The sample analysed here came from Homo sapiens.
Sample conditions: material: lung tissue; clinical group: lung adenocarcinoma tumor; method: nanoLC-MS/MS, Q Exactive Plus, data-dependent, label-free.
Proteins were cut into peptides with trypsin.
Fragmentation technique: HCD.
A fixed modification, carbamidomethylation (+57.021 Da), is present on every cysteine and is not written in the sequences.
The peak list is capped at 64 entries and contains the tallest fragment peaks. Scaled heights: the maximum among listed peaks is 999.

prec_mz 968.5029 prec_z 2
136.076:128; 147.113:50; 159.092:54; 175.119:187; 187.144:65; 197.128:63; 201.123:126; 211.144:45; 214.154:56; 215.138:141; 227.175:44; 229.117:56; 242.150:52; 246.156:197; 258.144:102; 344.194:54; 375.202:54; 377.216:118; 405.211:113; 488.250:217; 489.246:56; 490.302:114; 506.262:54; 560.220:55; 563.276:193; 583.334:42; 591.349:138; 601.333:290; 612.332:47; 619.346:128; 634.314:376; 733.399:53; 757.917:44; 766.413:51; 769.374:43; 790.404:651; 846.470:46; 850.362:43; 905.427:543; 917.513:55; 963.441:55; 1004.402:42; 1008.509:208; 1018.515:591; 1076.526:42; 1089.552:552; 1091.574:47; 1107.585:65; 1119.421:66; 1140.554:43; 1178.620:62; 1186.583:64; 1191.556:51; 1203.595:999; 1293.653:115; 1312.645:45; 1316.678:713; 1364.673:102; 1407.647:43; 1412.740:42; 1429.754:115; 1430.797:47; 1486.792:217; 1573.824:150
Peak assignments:
| m/z | ion |
|---|---|
| 175.119 | y1 |
| 187.144 | a2 |
| 197.128 | b2-18 |
| 201.123 | int(LD-28) |
| 215.138 | b2 |
| 227.175 | int(LL) |
| 229.117 | int(LD) |
| 246.156 | y2 |
| 258.144 | int(SGL) |
| 344.194 | b3-18 |
| 375.202 | y3 |
| 405.211 | int(FSGL) |
| 488.250 | b5-18 |
| 506.262 | b5 |
| 563.276 | y5 |
| 591.349 | a6 |
| 601.333 | b6-18 |
| 619.346 | b6 |
| 634.314 | y6 |
| 790.404 | y8 |
| 846.470 | b8 |
| 905.427 | y9 |
| 917.513 | b9 |
| 1018.515 | y10 |
| 1089.552 | y11 |
| 1203.595 | y12 |
| 1316.678 | y13 |
| 1412.740 | y14-17 |
| 1429.754 | y14 |
| 1486.792 | y15 |
| 1573.824 | y16 |
Hits:
* LTFSGLLNALDGVASTEAR selected as M+1 - high
PTMs: none; Chemical formula: C84H139N23O29; Calculated mass: 1934.0109 Da; Source protein: Mitochondrial chaperone BCS1 (BCS1L, Q9Y276); Position in protein: 307-325; Taxon: Homo sapiens